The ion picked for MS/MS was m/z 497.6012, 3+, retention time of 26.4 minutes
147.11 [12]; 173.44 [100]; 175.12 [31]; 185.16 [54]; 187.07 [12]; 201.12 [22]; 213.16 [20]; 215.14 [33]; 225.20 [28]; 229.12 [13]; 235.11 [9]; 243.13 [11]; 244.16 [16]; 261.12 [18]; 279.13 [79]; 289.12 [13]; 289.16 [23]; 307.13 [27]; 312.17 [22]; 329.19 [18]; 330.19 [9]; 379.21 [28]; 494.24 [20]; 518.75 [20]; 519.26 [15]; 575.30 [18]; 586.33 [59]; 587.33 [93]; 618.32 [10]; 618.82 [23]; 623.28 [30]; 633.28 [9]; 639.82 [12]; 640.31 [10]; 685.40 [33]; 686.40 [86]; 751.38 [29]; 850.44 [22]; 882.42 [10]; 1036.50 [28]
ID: LVEIGEVKEN[Deamidated]GFR (prob. 99%)
Chemical formula: C66H107N17O22
Calculated mass: 1489.7777 Da
Explained intensity: 28%
Cleavages seen: 9 of 12
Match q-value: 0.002
Protein match: Pyruvate carboxylase (pycA, Q18CA4)
Taxon: Clostridioides difficile
Precursor neutral mass: 1489.782 Da
Annotation: y1 at 175.12; a2 at 185.16; b2 at 213.16; y3 at 379.21; y4 at 494.24; y9^2+ at 518.75; y10^2+ at 575.30; y5 at 623.28; y11^2+ at 639.82; y6 at 751.38; y7 at 850.44; y9 at 1036.50

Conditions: Source organism: Clostridioides difficile 630. The sample: strain: 630; material: cell lysate; extract: RNA-bait pull-down eluate (streptavidin beads). Peptides were produced with trypsin as the protease. The peptide ions were fragmented by HCD; the mass spectrometer was Orbitrap Fusion.